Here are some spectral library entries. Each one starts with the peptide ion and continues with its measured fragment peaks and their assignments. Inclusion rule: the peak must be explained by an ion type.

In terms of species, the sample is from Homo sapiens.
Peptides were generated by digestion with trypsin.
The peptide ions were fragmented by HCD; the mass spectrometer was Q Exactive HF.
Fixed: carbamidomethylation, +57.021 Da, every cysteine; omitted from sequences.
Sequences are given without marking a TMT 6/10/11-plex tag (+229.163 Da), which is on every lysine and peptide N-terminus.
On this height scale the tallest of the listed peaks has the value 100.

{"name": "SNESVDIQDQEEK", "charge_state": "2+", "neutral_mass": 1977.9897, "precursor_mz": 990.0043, "peaks": [[230.170, 100, "whole tag"], [240.097, 2, "QE-H2O internal"], [244.093, 5, "NE internal"], [258.109, 2, "QE internal"], [289.207, 7, "a1"], [302.135, 2, "SVD internal"], [317.202, 14, "b1"], [357.176, 3, "DIQ internal"], [372.150, 2, "QDQ internal"], [373.135, 2, "DQE internal"], [376.275, 37, "y1"], [403.251, 5, "a2"], [413.235, 2, "b2-H2O"], [431.245, 14, "b2"], [487.307, 2, "y2-H2O"], [505.318, 22, "y2"], [532.293, 16, "a3"], [560.288, 22, "b3"], [616.351, 3, "y3-H2O"], [619.326, 7, "a4"], [629.309, 7, "b4-H2O"], [634.359, 11, "y3"], [647.319, 26, "b4"], [718.394, 8, "a5"], [728.377, 2, "b5-H2O"], [744.410, 3, "y4-H2O"], [745.394, 5, "y4-NH3"], [746.390, 8, "b5"], [762.419, 23, "y4"], [844.390, 4, "b6-NH3"], [860.414, 2, "y5-NH3"], [861.415, 70, "b6"], [877.447, 9, "y5"], [974.501, 7, "b7"], [981.495, 4, "p-NH3++"], [987.491, 3, "y6-H2O"], [1005.504, 9, "y6"], [1102.556, 6, "b8"], [1118.587, 14, "y7"], [1199.573, 2, "b9-H2O"], [1217.583, 14, "b9"], [1233.619, 6, "y8"], [1332.688, 3, "y9"], [1419.721, 3, "y10"], [1474.692, 2, "b11"]]}
Confidence: 99%

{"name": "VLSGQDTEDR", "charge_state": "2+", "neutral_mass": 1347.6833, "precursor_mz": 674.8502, "peaks": [[112.087, 8, "imm R-NH3"], [157.108, 3, "y1-H2O"], [158.092, 20, "y1-NH3"], [175.119, 88, "y1"], [186.087, 5, "GQ internal"], [199.071, 4, "DT-H2O internal"], [201.123, 3, "LS internal"], [213.087, 4, "TE-H2O internal"], [217.082, 4, "DT internal"], [227.066, 9, "ED-H2O internal"], [230.170, 100, "whole tag"], [231.098, 4, "TE internal"], [244.093, 3, "QD internal"], [245.077, 7, "ED internal"], [273.119, 17, "y2-NH3"], [290.146, 34, "y2"], [301.244, 39, "a1"], [328.114, 2, "DTE-H2O internal"], [329.238, 47, "b1"], [346.125, 4, "DTE internal"], [388.147, 2, "SGQD internal"], [402.162, 3, "y3-NH3"], [414.328, 3, "a2"], [419.189, 4, "y3"], [442.322, 26, "b2"], [501.360, 3, "a3"], [502.227, 2, "y4-H2O"], [511.345, 4, "b3-H2O"], [520.236, 48, "y4"], [529.355, 13, "b3"], [586.376, 10, "b4"], [618.235, 5, "y5-NH3"], [635.264, 3, "y5"], [686.440, 8, "a5"], [714.434, 11, "b5"], [812.435, 2, "b6-NH3"], [820.342, 6, "y7"], [829.461, 30, "b6"], [889.365, 2, "y8-H2O"], [902.513, 2, "a7"], [907.374, 14, "y8"], [912.497, 2, "b7-H2O"], [930.512, 5, "b7"], [1002.452, 3, "y9-H2O"], [1003.434, 2, "y9-NH3"], [1020.459, 19, "y9"], [1059.551, 3, "b8"], [1174.585, 5, "b9"]]}
Confidence: 99%

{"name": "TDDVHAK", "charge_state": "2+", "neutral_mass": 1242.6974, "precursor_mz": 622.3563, "peaks": [[110.072, 20, "imm H"], [209.103, 8, "HA internal"], [230.170, 70, "whole tag"], [237.134, 2, "VH internal"], [303.223, 7, "a1"], [308.171, 2, "VHA internal"], [331.218, 9, "b1"], [352.161, 2, "DVH internal"], [376.276, 38, "y1"], [446.245, 30, "b2"], [447.313, 52, "y2"], [467.188, 3, "DDVH internal"], [543.261, 2, "b3-H2O"], [561.272, 100, "b3"], [584.372, 31, "y3"], [613.350, 7, "p-H2O++"], [632.344, 4, "a4"], [660.340, 28, "b4"], [683.440, 25, "y4"], [769.403, 14, "a5"], [779.387, 2, "b5-H2O"], [797.398, 25, "b5"], [798.467, 9, "y5"], [840.441, 2, "a6"], [868.434, 10, "b6"], [913.494, 5, "y6"]]}
Confidence: 99%

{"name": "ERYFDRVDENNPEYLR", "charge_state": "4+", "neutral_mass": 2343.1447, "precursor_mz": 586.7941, "peaks": [[112.087, 11, "imm R-NH3"], [120.081, 18, "imm F"], [136.076, 100, "imm Y"], [158.092, 22, "y1-NH3"], [175.119, 64, "y1"], [199.108, 37, "PE-CO internal"], [227.103, 42, "PE internal"], [230.170, 35, "whole tag"], [245.077, 16, "DE internal"], [249.160, 12, "YL-CO internal"], [258.160, 14, "b2++"], [271.176, 13, "y2-NH3"], [277.155, 7, "YL internal"], [288.203, 14, "y2"], [331.217, 6, "a1"], [339.184, 11, "y5++"], [359.212, 10, "b1"], [366.196, 17, "b6+++"], [371.203, 5, "DRV internal"], [390.165, 13, "PEY internal"], [434.239, 6, "y3-NH3"], [437.561, 48, "b8+++"], [451.266, 46, "y3"], [470.740, 31, "b5++"], [498.287, 11, "b2-NH3"], [518.590, 12, "b10+++"], [540.278, 17, "b6-NH3++"], [556.604, 24, "b11+++"], [562.298, 22, "y4-H2O"], [580.309, 33, "y4"], [647.325, 42, "b8-NH3++"], [655.837, 18, "b8++"], [660.336, 6, "y5-NH3"], [661.352, 10, "b3-NH3"], [677.361, 55, "y5"], [711.846, 7, "b9-NH3++"], [768.867, 14, "b10-NH3++"], [777.381, 11, "b10++"], [808.419, 5, "b4-NH3"], [825.888, 10, "b11-NH3++"], [834.401, 23, "b11++"], [923.444, 7, "b5-NH3"], [940.474, 14, "b5"], [1034.488, 8, "y8"]]}
Confidence: 99%

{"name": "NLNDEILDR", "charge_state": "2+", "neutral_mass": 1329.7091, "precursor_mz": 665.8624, "peaks": [[112.087, 7, "imm R-NH3"], [157.108, 4, "y1-H2O"], [158.092, 19, "y1-NH3"], [175.119, 100, "y1"], [199.180, 3, "IL-CO internal"], [227.175, 3, "IL internal"], [228.134, 3, "LN internal"], [230.077, 3, "ND internal"], [230.170, 61, "whole tag"], [243.134, 4, "EI internal"], [245.076, 5, "DE internal"], [272.135, 3, "y2-H2O"], [273.119, 14, "y2-NH3"], [290.146, 8, "y2"], [316.218, 11, "a1"], [344.213, 31, "b1"], [359.120, 7, "NDE internal"], [386.204, 7, "y3-NH3"], [403.231, 3, "y3"], [429.302, 8, "a2"], [457.297, 11, "b2"], [472.204, 5, "LNDE internal"], [516.314, 14, "y4"], [571.340, 8, "b3"], [627.344, 7, "y5-H2O"], [645.357, 29, "y5"], [669.339, 4, "b4-NH3"], [686.367, 44, "b4"], [760.387, 3, "y6"], [787.416, 8, "a5"], [798.381, 4, "b5-NH3"], [815.409, 49, "b5"], [857.398, 3, "y7-NH3"], [874.425, 4, "y7"], [900.498, 6, "a6"], [928.492, 10, "b6"], [987.510, 7, "y8"], [1041.577, 3, "b7"], [1156.611, 3, "b8"]]}
Confidence: 99%